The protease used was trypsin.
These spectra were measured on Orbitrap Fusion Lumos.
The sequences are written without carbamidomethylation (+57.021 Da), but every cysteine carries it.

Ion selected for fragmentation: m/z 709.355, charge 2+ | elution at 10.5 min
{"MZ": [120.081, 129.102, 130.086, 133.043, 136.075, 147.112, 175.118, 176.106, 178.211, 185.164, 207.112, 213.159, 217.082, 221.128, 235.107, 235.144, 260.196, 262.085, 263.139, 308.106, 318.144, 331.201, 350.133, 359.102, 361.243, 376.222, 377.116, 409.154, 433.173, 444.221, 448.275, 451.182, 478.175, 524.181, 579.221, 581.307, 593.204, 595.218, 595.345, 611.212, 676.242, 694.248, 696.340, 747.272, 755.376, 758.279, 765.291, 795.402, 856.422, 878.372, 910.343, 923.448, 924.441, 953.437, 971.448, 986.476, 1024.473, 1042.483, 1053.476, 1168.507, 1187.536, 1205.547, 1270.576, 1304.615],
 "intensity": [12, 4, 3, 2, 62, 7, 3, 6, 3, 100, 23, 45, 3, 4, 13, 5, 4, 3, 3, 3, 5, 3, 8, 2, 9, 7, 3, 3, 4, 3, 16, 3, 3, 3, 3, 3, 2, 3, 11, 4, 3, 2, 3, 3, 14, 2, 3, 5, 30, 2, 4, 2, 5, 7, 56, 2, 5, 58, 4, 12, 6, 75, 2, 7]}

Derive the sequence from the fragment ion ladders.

The 2+ precursor ion, m/z 709.355, has neutral mass 1416.695 Da.

y ladder, read from the C-terminal end, beginning with water plus a proton (19.018):
y1 147.112: +128.094 = K
y2 260.196: +113.084 = L/I
y3 361.243: +101.047 = T
y4 448.275: +87.032 = S
y5 595.345: +147.070 = F
y6 755.376: +160.031 = C(+57.02)
y7 856.422: +101.046 = T
y8 971.448: +115.026 = D
y9 1042.483: +71.035 = A
y10 1205.547: +163.064 = Y
y11 1304.615: +99.068 = V
Last y -> MH+ (whole peptide): 113.09 = L/I

b ladder, read from the N-terminal end, beginning with a proton (1.007):
b2 213.159: +212.152 = a gap (could be L/I + V, in either order)
b3 376.222: +163.063 = Y

Matched peptide: LVYADTCFSTIK. Calculated mass: 1416.696 Da. These steps cannot tell L from I.

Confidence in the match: firm
Ion assignments: 120.081 is F immonium, 129.102 is y1-18, 130.086 is y1-17, 133.043 is C(cam) immonium, 136.075 is Y immonium, 147.112 is y1, 185.164 is a2, 207.112 is internal YA-28, 213.159 is b2, 217.082 is internal DT, 235.107 is internal YA, 235.144 is internal VY-28, 260.196 is y2, 262.085 is internal TC, 263.139 is internal VY, 308.106 is internal CF, 350.133 is internal YAD, 361.243 is y3, 376.222 is b3, 409.154 is internal TCF, 448.275 is y4, 451.182 is internal YADT, 524.181 is internal DTCF, 595.345 is y5, 755.376 is y6, 856.422 is y7, 953.437 is y8-18, 971.448 is y8, 1024.473 is y9-18, 1042.483 is y9, 1187.536 is y10-18, 1205.547 is y10, 1304.615 is y11